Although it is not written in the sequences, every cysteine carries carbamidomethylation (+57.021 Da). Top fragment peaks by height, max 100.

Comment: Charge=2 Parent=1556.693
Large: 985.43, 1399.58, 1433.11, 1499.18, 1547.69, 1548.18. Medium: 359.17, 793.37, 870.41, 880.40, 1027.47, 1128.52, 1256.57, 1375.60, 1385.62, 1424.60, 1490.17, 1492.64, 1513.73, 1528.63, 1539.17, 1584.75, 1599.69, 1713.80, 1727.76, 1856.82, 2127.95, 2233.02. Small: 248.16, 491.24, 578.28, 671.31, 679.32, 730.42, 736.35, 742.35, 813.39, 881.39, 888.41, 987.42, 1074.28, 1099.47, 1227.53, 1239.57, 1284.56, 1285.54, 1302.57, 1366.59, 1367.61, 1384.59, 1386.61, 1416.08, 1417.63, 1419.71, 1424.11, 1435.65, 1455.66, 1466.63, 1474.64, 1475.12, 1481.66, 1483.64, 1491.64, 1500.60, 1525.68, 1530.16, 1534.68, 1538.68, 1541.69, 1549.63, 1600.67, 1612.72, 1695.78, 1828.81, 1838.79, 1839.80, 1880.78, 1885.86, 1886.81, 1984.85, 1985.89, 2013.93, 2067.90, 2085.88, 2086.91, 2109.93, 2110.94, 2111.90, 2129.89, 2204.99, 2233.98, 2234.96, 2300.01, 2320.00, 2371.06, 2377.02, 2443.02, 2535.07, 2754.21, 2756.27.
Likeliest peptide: DSRPSQAAGDNQGDEAKEQTFSGGTSQDTK
Assignment confidence: very strong
Theoretical neutral mass: 3111.3613 Da
Matched intensity: 84%
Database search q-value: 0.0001
Source protein: Thyroid hormone receptor-associated protein 3 (THRAP3, Q9Y2W1)
Taxon: Homo sapiens
Residues whose order the peaks leave open: P4-Q6
Explained peaks:
1548.18 precursor-NH3++
1433.11 b28++
985.43 b10
1499.18 y29++
1547.69 precursor-H2O++
1399.58 b14
2127.95 y20
1713.80 y16
880.40 y9
1727.76 b17
1385.62 y13
1424.60 b28-NH3++
1375.60 b27++
1528.63 b15
1128.52 y11
793.37 y8
1856.82 b18
1584.75 y15
1027.47 y10
1256.57 y12
359.17 b3
1490.17 y29-H2O++
870.41 b9
1513.73 y14
1599.69 b16
1984.85 b19
1227.53 b12
1099.47 b11
813.39 b8
1284.56 b13
578.28 y5
1483.64 b29++
736.35 y7
2110.94 y20-NH3
1424.11 b28-H2O++
1239.57 y12-NH3
1885.86 y18
1695.78 y16-H2O
1475.12 b29-NH3++
742.35 b7
1367.61 y13-H2O
2085.88 b20
671.31 b6
2320.00 b22
2754.21 y27
2067.90 b20-H2O
2109.93 y20-H2O
1839.80 b18-NH3
1828.81 y17
2377.02 b23
1302.57 b26-H2O++
679.32 y6
1366.59 b27-H2O++
2300.01 y22
1474.64 b29-H2O++
2535.07 b25
1455.66 y28++
2371.06 y23
491.24 y4
2013.93 y19
1838.79 b18-H2O
248.16 y2

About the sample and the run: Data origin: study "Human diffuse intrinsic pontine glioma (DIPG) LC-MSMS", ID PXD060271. The sample derives from Homo sapiens. Sample conditions: material: cells; extract: anti-Flag immunoprecipitation. Peptides were generated by digestion with trypsin. MS2 spectra: HCD, acquired on Q Exactive HF.